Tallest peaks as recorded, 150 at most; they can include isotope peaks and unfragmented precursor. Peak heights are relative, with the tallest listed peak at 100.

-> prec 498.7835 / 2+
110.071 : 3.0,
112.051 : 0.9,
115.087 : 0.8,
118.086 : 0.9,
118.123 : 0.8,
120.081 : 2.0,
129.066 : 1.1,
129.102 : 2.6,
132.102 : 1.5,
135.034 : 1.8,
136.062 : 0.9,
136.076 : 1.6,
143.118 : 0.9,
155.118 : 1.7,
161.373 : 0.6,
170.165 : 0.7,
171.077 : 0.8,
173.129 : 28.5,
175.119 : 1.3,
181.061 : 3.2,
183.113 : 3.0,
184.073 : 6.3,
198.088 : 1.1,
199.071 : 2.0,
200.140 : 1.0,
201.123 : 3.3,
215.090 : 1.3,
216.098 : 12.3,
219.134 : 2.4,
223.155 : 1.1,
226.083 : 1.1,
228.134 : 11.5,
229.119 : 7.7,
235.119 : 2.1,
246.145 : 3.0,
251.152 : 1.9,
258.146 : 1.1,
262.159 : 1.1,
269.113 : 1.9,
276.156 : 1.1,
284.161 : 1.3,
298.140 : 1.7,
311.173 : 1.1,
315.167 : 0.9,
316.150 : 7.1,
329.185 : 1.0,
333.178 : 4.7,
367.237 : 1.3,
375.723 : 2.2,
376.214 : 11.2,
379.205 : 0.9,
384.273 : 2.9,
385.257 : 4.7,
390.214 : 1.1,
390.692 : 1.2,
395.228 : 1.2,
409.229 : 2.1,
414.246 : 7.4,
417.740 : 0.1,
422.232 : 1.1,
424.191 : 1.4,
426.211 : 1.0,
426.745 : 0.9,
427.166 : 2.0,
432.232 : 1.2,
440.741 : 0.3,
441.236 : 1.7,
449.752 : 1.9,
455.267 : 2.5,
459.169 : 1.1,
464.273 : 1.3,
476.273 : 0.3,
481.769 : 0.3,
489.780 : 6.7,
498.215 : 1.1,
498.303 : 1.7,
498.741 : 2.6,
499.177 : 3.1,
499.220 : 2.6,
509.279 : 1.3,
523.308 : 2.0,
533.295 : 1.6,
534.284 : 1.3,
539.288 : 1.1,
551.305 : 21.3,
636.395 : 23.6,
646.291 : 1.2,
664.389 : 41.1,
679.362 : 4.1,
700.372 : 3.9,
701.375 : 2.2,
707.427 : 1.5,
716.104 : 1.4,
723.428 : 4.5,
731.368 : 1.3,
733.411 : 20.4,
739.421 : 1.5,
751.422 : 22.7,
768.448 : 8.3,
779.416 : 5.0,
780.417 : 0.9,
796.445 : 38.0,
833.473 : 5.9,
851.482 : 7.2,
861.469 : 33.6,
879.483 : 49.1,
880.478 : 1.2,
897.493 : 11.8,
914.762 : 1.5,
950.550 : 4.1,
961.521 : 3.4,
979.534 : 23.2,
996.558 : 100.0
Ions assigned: y1 at 118.086, y2 at 246.145, y3 at 333.178, y6 at 739.421, y7 at 796.445, y8^2 at 455.267, b2 at 201.123, b3 at 258.146, b4 at 414.246, b5 at 551.305, b5^2 at 276.156, b6 at 664.389, b7 at 751.422, b7^2 at 376.214, b8 at 879.483, y2-H2O at 228.134, y2-NH3 at 229.119, y3-H2O at 315.167, y3-NH3 at 316.150, y7-NH3 at 779.416, y7-NH3^2 at 390.214, b2-H2O at 183.113, b5-H2O at 533.295, b5-NH3 at 534.284, b7-H2O at 733.411, b8-H2O at 861.469, a2 at 173.129, a5 at 523.308, a6 at 636.395, a7 at 723.428, a8 at 851.482, parent-H2O^2 at 489.780, parent at 996.558, SQ-H2O internal at 198.088, SQ internal at 216.098, HI-CO internal at 223.155, HI internal at 251.152, ISQ-H2O internal at 311.173, ISQ internal at 329.185, LGRH internal at 464.273, H immonium at 110.071, y7-NH3 13C at 780.417, b8 13C at 880.478
Leading candidate: SLGRHISQV
Match probability: 0.99
Mods: none; Chemical formula: C42H73N15O13; Matched intensity: 75%; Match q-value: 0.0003; Protein match: ARF GTPase-activating protein GIT2 (GIT2, Q14161); Protein positions: 40-48; Observed mass: 995.552 Da; Residues the ladder does not order: none

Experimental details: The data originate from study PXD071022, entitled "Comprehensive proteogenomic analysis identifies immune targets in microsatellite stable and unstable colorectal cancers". Sample: Homo sapiens. Recorded for this sample: material: primary tumor tissue (colon); clinical group: colorectal adenocarcinoma; extract: HLA class I peptides (W6/32 immunoprecipitation). No protease digestion was performed before the peptides were measured. The spectra were recorded on Orbitrap Ascend.